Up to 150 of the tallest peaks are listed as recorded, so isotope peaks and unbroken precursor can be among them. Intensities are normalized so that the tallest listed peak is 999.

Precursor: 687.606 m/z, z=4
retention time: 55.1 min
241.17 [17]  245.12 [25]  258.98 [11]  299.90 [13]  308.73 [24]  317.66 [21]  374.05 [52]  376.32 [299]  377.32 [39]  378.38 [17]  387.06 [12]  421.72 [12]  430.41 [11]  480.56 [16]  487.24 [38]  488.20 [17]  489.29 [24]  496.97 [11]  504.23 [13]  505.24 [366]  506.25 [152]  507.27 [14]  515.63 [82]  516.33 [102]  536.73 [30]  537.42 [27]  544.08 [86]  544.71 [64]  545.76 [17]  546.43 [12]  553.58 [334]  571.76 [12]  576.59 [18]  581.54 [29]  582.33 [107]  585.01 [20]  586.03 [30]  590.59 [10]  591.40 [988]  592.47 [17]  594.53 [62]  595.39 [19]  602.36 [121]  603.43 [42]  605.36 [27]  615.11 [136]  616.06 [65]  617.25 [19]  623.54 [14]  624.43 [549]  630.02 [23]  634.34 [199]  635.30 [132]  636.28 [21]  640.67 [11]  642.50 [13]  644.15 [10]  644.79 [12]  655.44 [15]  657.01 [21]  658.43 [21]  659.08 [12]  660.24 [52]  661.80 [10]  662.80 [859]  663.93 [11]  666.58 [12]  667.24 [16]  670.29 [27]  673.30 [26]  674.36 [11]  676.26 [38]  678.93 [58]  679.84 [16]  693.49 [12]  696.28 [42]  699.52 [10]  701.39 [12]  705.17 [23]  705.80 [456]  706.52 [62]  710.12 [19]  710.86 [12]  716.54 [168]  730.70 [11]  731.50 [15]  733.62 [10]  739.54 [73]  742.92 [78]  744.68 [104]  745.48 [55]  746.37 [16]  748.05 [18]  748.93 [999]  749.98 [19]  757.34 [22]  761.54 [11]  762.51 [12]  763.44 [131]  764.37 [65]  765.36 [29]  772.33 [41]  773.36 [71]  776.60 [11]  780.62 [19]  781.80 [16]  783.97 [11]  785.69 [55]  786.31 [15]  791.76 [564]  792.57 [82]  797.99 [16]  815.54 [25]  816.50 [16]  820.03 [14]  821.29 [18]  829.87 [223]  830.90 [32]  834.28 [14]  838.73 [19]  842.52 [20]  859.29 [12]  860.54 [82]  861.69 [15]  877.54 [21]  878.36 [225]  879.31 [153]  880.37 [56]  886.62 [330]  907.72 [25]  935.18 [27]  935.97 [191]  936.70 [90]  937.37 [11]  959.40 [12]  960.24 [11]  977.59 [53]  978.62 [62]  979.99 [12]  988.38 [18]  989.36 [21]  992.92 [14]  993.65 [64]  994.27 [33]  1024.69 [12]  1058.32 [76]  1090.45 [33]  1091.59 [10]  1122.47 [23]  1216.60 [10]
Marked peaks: 376.32 is y1 +K(tmt), 505.24 is y2 +E, 634.34 is y3 +E, 317.66 is y3^2+, 763.44 is y4 +E, 878.36 is y5 +D, 977.59 is y6 +V, 489.29 is y6^2+, 602.36 is b4, 744.68 is b11^2+, 553.58 is b13^3+ +GI, 591.40 is b14^3+ +L, 935.97 is b15^2+ +V, 624.43 is b15^3+, 662.80 is b16^3+ +D, 705.80 is b17^3+ +E, 791.76 is b19^3+ +EE, 860.54 is y5-H2O, 377.32 is y1 isotope, 506.25 is y2 isotope, 603.43 is b4 isotope, 764.37 is y4 isotope, 861.69 is y5-H2O isotope, 879.31 is y5 isotope
Ranked matches: {"(tmt)-SLGDVAYHDYHGILVDEEEK(tmt)": 0.99}
Formula: C117[13C]8H189N27[15N]2O40
Explained intensity: 53%
Bond coverage: 9 of 19
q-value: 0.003
From protein: Alpha-adducin (Add1, Q9QYC0)
Residues: 264-283
Taxon: Mus musculus
Specificity: one end was not made by the enzyme

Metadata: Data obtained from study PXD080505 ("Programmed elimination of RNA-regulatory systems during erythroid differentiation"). The study covers Homo sapiens and Mus musculus. Sample conditions: material: sorted blood reticulocytes; method: TMT multiplexed, SPS-MS3 with FAIMS; fraction: BPRP fraction 10. Proteolysis was carried out with trypsin. Fragment ions were generated by CID. Fragment tolerance: 0.5 m/z.